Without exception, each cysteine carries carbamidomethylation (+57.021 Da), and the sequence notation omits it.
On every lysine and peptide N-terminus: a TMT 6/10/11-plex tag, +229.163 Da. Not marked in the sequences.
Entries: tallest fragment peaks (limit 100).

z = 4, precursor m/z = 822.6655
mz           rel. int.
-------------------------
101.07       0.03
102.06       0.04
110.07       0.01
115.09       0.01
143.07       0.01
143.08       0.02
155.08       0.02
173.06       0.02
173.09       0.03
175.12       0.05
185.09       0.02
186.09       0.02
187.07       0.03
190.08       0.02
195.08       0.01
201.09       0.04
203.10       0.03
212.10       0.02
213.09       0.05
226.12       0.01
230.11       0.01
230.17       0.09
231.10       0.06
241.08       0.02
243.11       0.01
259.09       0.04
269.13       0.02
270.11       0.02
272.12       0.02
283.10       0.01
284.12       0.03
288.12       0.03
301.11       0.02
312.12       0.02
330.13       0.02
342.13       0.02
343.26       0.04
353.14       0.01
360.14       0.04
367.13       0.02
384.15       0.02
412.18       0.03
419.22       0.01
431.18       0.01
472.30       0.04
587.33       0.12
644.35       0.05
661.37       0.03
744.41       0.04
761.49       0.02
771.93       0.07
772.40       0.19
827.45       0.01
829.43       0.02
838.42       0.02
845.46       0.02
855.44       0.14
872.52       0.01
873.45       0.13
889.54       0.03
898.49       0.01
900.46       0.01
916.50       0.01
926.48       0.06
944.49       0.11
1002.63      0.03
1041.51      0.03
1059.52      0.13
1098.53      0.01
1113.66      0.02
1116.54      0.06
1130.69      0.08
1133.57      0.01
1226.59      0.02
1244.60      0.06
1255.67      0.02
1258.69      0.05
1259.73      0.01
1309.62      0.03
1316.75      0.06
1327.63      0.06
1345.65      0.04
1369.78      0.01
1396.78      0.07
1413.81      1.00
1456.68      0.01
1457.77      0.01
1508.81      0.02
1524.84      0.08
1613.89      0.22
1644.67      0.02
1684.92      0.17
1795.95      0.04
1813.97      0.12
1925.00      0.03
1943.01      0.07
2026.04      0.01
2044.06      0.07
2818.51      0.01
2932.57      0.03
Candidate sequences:
- LEDGQTADGQTEEAAEPGEQLQTQKR (0.99)
PTMs: only the fixed ones
Calculated monoisotopic mass: 3286.6319 Da
Matched intensity: 90%
Bond coverage: 23 of 25
Protein: tRNA-dihydrouridine(47) synthase [NAD(P)(+)]-like (DUS3L, Q96G46)
Species: Homo sapiens
Observed mass: 3286.633 Da
Order not shown by the fragments: T23-K25
Peak assignments: y1 = 175.12; y4 = 761.49; y5 = 889.54; y6 = 1002.63; y7 = 1130.69; y8 = 1259.73; y9 = 1316.75; y10 = 1413.81; y11++ = 771.93; y12 = 1613.89; y13 = 1684.92; y14 = 1813.97; y15 = 1943.01; y16 = 2044.06; b1 = 343.26; b2 = 472.30; b3 = 587.33; b4 = 644.35; b5 = 772.40; b6 = 873.45; b7 = 944.49; b8 = 1059.52; b9 = 1116.54; b10 = 1244.60; b11 = 1345.65; y5-NH3 = 872.52; y7-NH3 = 1113.66; y10-NH3 = 1396.78; y11-H2O = 1524.84; y14-H2O = 1795.95; y14-H2O++ = 898.49; y15-H2O = 1925.00; y16-H2O = 2026.04; b6-H2O = 855.44; b7-H2O = 926.48; b8-H2O = 1041.51; b9-H2O = 1098.53; b10-H2O = 1226.59; b11-H2O = 1327.63; b12-H2O = 1456.68; a5 = 744.41; a6 = 845.46; a7 = 916.50; int AA-CO = 115.09; int AA = 143.08; int PG = 155.08; int DG = 173.06; int TA = 173.09; int GQ = 186.09; int AD = 187.07; int EA = 201.09; int TE-CO = 203.10; int QT-H2O = 212.10; int TE-H2O = 213.09; int QT = 230.11; int TE = 231.10; int EE-H2O = 241.08; int EE = 259.09; int TAD-H2O = 270.11; int EAA = 272.12; int EPG = 284.12; int TAD = 288.12; int DGQ = 301.11; int EEA-H2O = 312.12; int EEA = 330.13; int TEE-H2O = 342.13; int TEE = 360.14; int PGEQ = 412.18; int TEEA = 431.18; imm Q = 101.07; imm E = 102.06; cleaved tag = 230.17

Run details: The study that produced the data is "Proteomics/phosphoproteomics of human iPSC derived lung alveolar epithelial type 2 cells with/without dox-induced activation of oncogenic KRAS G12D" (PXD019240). The analysed material came from Homo sapiens. Sample conditions: strain: iPSC line with NKX2-1 GFP and SFTPC tdTomato reporters; material: iPSC-derived alveolar epithelial type 2 cells; genotype: doxycycline-inducible KRAS G12D in AAVS1; extract: whole proteome; tmt mix: doxycycline vs vehicle. Peptides were produced with trypsin as the protease. The measurements were made on Q Exactive HF-X. Peaks come from MaxQuant's processed lists, in which most multiply charged fragments are given as 1+.